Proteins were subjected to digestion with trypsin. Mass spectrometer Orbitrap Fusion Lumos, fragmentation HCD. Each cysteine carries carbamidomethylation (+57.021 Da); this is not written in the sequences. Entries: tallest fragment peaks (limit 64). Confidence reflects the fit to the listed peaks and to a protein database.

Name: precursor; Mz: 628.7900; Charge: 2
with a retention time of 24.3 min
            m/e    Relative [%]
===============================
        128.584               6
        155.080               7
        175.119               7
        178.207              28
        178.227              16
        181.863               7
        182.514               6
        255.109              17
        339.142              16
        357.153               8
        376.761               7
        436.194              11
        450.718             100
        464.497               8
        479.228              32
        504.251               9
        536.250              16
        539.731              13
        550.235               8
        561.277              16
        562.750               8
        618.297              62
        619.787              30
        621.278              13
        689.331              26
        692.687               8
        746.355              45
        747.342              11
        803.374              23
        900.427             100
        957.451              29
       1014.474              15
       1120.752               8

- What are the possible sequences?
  {"GGAGGGPGGAGGGSGQR": 0.99}

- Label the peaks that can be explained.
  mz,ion
155.080,internal GP
175.119,y1
339.142,b6-H2O
357.153,b6
436.194,b7-H2O
450.718,y11++
479.228,y12++
504.251,y5
536.250,y14++
550.235,b9-H2O
561.277,y6
618.297,y7
619.787,precursor-H2O++
621.278,b10-H2O
689.331,y8
746.355,y9
803.374,y10
900.427,y11
957.451,y12
1014.474,y13

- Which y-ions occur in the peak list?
  y1, y5, y6, y7, y8, y9, y10, y11, y12, y13 and y14.

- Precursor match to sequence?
  Error +0.1 ppm vs. calculated m/z 628.7900.